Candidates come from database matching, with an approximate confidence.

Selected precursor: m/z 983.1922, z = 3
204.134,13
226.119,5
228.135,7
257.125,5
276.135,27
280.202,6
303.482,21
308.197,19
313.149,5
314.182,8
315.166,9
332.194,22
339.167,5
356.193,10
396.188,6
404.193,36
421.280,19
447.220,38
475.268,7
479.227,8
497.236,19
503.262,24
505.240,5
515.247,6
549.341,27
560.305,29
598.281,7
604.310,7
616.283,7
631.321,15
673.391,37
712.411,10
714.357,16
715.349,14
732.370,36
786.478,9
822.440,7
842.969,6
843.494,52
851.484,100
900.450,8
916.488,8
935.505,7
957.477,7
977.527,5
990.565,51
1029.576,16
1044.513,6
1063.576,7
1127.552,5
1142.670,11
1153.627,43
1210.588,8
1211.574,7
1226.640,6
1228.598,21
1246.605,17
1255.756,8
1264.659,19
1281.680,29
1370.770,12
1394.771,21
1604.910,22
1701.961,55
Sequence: FQQVQTPAGSTTPPLLQYFGILLDQGK
How sure: 99%
Elemental formula: C136H211N33O40; Theoretical neutral mass: 2946.5491 Da; Mass error: +1.9 ppm; Organism: Drosophila melanogaster; Precursor neutral mass: 2946.555 Da
Ion assignments: 204.134: y2; 226.119: PAG internal; 228.135: QV internal; 257.125: QQ internal; 276.135: b2; 308.197: PPL internal; 313.149: PAGS internal; 314.182: y3-H2O; 315.166: y3-NH3; 332.194: y3; 356.193: QQV internal; 404.193: b3; 421.280: PPLL internal; 447.220: y4; 475.268: a4; 503.262: b4; 515.247: PAGSTT internal; 549.341: PPLLQ internal; 560.305: y5; 631.321: b5; 673.391: y6; 714.357: b6-H2O; 715.349: b6-NH3; 732.370: b6; 786.478: y7; 842.969: y15-NH3(2+); 843.494: y8; 851.484: y15(2+); 957.477: b9; 990.565: y9; 1044.513: b10; 1127.552: b11-H2O; 1153.627: y10; 1228.598: b12-H2O; 1246.605: b12; 1264.659: y11-NH3; 1281.680: y11; 1394.771: y12; 1604.910: y14; 1701.961: y15

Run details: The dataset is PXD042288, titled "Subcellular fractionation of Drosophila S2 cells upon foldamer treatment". The sample was obtained from Drosophila melanogaster. The study examines how synthetic foldamers that mimic double-stranded DNA affect the chromatin-bound proteome, with a focus on interference with the origin recognition complex. Drosophila cells were grown with 10 µM foldamer or without foldamer for 48 h, then separated into subcellular fractions for proteomic comparison. Peptides were generated by digestion with trypsin. Fragment spectra were generated by HCD and measured on Q Exactive HF.